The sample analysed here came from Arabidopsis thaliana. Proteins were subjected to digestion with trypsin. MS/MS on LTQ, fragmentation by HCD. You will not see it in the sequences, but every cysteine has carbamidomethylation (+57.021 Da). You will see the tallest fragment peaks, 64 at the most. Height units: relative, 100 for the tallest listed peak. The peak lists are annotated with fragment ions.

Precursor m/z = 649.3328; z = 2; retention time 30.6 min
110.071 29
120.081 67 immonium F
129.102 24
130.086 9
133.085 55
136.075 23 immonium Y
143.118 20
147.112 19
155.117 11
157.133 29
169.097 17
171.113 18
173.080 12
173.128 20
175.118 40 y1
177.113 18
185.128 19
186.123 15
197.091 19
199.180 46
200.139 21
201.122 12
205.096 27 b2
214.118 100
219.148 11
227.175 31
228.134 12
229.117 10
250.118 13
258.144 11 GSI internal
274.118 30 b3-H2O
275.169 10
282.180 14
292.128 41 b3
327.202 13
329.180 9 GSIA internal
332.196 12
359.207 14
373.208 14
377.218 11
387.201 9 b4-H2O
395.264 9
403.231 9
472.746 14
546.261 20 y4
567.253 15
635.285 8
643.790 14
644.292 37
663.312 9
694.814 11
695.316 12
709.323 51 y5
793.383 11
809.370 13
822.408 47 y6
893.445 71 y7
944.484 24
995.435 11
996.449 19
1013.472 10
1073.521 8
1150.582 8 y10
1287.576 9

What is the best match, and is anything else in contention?
FGSIALYNQER
Probability correct: 0.99

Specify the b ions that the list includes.
b2 and b3.

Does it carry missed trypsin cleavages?
It has none.